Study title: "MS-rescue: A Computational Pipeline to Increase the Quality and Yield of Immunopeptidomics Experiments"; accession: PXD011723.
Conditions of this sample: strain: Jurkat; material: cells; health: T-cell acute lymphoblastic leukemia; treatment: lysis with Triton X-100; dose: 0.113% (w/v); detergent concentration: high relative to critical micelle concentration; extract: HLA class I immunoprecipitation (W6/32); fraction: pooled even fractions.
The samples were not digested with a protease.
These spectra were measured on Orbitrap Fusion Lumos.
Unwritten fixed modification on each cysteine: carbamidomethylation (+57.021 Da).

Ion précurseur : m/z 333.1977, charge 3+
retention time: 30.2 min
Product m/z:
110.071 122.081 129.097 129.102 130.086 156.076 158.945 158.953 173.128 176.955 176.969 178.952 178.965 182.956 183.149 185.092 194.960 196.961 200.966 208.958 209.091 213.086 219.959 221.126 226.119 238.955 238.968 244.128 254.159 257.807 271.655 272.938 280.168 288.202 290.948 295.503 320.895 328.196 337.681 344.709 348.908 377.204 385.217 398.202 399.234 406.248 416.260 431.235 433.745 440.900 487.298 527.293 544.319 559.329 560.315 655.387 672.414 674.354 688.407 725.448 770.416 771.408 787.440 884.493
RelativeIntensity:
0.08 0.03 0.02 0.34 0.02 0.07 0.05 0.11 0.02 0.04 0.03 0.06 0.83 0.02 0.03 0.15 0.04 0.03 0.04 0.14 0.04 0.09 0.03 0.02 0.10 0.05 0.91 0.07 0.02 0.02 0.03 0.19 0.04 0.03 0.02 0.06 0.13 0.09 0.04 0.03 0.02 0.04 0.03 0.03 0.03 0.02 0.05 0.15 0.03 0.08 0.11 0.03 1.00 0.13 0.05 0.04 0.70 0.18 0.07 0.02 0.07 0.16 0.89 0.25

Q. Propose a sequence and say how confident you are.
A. LPDKGAQRL (99%)

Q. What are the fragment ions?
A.
a2	183.149
int PD-CO	185.092
int PD	213.086
int DK	244.128
y2	288.202
y8+++	295.503
y6-NH3++	328.196
y7-H2O++	385.217
int PDKG	398.202
y3-NH3	399.234
y3	416.260
b8++	433.745
y4	487.298
y5-NH3	527.293
y5	544.319
y6-NH3	655.387
y6	672.414
y7-NH3	770.416
y7	787.440
y8	884.493